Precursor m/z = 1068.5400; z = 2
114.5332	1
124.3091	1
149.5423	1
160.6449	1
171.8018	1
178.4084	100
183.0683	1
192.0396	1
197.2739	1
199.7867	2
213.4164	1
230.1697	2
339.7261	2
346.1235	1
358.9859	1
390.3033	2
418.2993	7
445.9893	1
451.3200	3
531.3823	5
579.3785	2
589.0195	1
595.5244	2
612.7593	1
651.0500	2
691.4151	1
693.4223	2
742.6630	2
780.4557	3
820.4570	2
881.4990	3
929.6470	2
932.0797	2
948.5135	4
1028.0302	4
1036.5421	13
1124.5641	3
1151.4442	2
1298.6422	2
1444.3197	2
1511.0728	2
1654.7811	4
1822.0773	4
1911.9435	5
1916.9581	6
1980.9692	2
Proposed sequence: (tmtpro)-ILC(cam)EQC(cam)M(ox)TSNQK(tmtpro) (0.99)
Modifications: a TMTpro tag on the N-terminus, carbamidomethylation on C3, carbamidomethylation on C6, oxidation on M7 and a TMTpro tag on K12
Error: -0.7 ppm
Share of listed intensity explained: 25%
Bond coverage: 10 of 11
Organism: Homo sapiens
What each peak is:
114.5332	1 <none>
124.3091	1 <none>
149.5423	1 <none>
160.6449	1 <none>
171.8018	1 <none>
178.4084	100 <none>
183.0683	1 <none>
192.0396	1 <none>
197.2739	1 <none>
199.7867	2 <none>
213.4164	1 <none>
230.1697	2 <none>
339.7261	2 <none>
346.1235	1 <none>
358.9859	1 <none>
390.3033	2 <a1>
418.2993	7 <b1>
445.9893	1 <none>
451.3200	3 <y1>
531.3823	5 <b2>
579.3785	2 <y2>
589.0195	1 <none>
595.5244	2 <none>
612.7593	1 <none>
651.0500	2 <none>
691.4151	1 <b3>
693.4223	2 <y3>
742.6630	2 <none>
780.4557	3 <y4>
820.4570	2 <b4>
881.4990	3 <y5>
929.6470	2 <none>
932.0797	2 <none>
948.5135	4 <b5>
1028.0302	4 <none>
1036.5421	13 <precursor-CH4SO++>
1124.5641	3 <y7-CH4SO>
1151.4442	2 <none>
1298.6422	2 <none>
1444.3197	2 <none>
1511.0728	2 <none>
1654.7811	4 <y11-CH4SO>
1822.0773	4 <none>
1911.9435	5 <none>
1916.9581	6 <none>
1980.9692	2 <none>

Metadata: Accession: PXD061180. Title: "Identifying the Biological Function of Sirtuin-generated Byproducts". The sample material stems from Homo sapiens. Sample conditions: strain: HCT116; material: cell lysate; extract: soluble fraction after 48-58 °C heat gradient; multiplexed treatments: water control, O-acetyl-ADP-ribose, ADP-ribose, nicotinamide, NAD, AMP (1 mM each). The protease used was trypsin. Recorded with HCD fragmentation (instrument: Orbitrap Fusion Lumos).